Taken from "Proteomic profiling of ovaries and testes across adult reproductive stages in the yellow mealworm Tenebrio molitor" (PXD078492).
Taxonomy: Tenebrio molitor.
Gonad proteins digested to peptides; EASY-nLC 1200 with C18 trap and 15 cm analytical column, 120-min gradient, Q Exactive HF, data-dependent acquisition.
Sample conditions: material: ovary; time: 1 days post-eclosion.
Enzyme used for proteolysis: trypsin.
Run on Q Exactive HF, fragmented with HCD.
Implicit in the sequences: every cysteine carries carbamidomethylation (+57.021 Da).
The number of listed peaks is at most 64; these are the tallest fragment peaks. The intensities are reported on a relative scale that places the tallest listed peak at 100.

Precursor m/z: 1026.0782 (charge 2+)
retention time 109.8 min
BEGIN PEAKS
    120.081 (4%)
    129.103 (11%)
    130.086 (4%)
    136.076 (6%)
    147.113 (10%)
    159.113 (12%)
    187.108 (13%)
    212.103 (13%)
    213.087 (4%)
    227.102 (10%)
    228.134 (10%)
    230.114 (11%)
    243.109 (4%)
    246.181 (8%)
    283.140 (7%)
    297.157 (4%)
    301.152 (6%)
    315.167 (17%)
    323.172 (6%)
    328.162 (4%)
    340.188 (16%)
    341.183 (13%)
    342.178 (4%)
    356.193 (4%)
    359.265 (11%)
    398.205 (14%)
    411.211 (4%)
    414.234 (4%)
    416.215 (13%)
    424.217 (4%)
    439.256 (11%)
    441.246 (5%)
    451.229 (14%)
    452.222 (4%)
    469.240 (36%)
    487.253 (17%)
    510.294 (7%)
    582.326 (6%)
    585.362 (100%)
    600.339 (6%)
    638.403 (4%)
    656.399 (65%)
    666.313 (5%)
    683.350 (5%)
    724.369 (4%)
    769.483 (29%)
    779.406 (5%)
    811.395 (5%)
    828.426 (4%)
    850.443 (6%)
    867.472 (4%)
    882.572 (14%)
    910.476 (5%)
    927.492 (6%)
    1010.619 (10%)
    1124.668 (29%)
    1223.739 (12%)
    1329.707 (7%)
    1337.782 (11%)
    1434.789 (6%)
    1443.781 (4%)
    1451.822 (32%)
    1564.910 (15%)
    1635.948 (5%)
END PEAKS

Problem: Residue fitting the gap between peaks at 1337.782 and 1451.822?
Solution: They sit 114.040 apart, and that matches asparagine (N) (residue mass 114.043).

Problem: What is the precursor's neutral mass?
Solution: Computed: 2050.142 Da. Method: (m/z − 1.00728) × 2.

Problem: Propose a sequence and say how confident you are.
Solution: SVQTAINNVNQIIAPELVK
Reliability: near certain, 99%

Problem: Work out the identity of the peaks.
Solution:
- y1-H2O, 129.10
- y1-NH3, 130.09
- y1, 147.11
- a2, 159.11
- b2, 187.11
- internal-QT-H2O, 212.10
- internal-PE, 227.10
- internal-VQ, 228.13
- internal-QT, 230.11
- internal-NQ, 243.11
- y2, 246.18
- internal-QTA-H2O, 283.14
- b3-H2O, 297.16
- internal-QTA, 301.15
- b3, 315.17
- internal-NNV, 328.16
- internal-PEL, 340.19
- internal-INN, 342.18
- internal-NQI, 356.19
- y3, 359.27
- b4-H2O, 398.21
- internal-QTAI, 414.23
- b4, 416.22
- internal-PELV, 439.26
- internal-INNV, 441.25
- b5-H2O, 469.24
- b5, 487.25
- b6-H2O, 582.33
- y5, 585.36
- b6, 600.34
- y6, 656.40
- y7, 769.48
- b8-NH3, 811.40
- b8, 828.43
- y8, 882.57
- b9, 927.49
- y9, 1010.62
- y10, 1124.67
- y11, 1223.74
- y12, 1337.78
- y13-NH3, 1434.79
- y13, 1451.82
- y14, 1564.91
- y15, 1635.95